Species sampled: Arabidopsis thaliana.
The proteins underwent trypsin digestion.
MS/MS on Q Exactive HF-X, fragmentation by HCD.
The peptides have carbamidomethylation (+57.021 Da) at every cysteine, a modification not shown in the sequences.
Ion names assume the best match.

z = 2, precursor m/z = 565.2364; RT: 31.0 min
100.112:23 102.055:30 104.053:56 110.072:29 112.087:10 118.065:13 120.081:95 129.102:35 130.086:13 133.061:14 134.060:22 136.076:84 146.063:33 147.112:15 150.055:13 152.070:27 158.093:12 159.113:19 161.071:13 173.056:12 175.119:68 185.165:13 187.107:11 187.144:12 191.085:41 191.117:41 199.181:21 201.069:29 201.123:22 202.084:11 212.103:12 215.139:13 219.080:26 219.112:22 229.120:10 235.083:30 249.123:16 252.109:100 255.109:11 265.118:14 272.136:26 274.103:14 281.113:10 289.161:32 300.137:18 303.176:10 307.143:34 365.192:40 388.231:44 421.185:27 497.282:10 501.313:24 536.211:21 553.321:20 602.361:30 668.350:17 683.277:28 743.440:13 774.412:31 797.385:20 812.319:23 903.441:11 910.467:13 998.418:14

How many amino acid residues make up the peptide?
It has 9 residues.

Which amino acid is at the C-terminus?
Lysine, symbol K.

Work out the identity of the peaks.
  102.055 imm(E)
  104.053 imm(M)
  120.081 imm(F)
  129.102 y1-H2O
  130.086 y1-NH3
  147.112 y1
  191.085 a2
  201.069 b2-H2O
  219.080 b2
  300.137 b3-H2O
  307.143 y2
  421.185 y3
  536.211 y4
  683.277 y5
  812.319 y6
  998.418 y8

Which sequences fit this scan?
#1 MSVEFDNCK (prob. 0.99)

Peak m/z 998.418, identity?
m/z 998.418 is y8: the last 8 residues (SVEFDNCK), charge 1+.

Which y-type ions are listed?
y1, y2, y3, y4, y5, y6 and y8.

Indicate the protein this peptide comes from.
Chaperonin 60 subunit beta 1, chloroplastic (CPN60B1, P21240), residues 265 to 273.

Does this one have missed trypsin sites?
Zero missed sites.